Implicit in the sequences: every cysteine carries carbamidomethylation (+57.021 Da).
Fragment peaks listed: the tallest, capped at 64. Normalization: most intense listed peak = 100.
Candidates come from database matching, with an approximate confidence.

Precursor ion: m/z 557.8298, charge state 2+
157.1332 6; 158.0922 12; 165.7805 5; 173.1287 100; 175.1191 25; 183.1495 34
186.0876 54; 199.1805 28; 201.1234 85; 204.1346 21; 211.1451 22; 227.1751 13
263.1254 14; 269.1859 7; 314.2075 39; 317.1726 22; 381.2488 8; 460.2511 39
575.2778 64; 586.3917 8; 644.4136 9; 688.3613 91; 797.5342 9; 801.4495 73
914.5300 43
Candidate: SLILLDEVGR
Assignment confidence: 99%
Mods: none
Chemical formula: C49H87N13O16
Calculated mass: 1113.6394 Da
Precursor error: +5.1 ppm
Explained intensity: 74%
Backbone bonds with an ion: 6 of 9
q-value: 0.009
Protein: DNA mismatch repair protein MutS (mutS, A0ABN7KYI4)
Protein positions: 712-721
Observed mass: 1113.645 Da
Peak annotations:
157.1332 6 ?; 158.0922 12 y1-NH3; 165.7805 5 ?; 173.1287 100 a2; 175.1191 25 y1; 183.1495 34 ?
186.0876 54 ?; 199.1805 28 internal LI-CO; 201.1234 85 b2; 204.1346 21 ?; 211.1451 22 ?; 227.1751 13 internal LI
263.1254 14 ?; 269.1859 7 ?; 314.2075 39 b3; 317.1726 22 ?; 381.2488 8 ?; 460.2511 39 y4
575.2778 64 y5; 586.3917 8 ?; 644.4136 9 ?; 688.3613 91 y6; 797.5342 9 ?; 801.4495 73 y7
914.5300 43 y8

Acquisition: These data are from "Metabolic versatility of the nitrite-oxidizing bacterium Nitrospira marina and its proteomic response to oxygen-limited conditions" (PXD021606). Organism of origin: Nitrospira marina Nb-295. The sample: strain: Nb-295; material: cells. Digestion was done with trypsin. Instrument for these spectra: Q Exactive.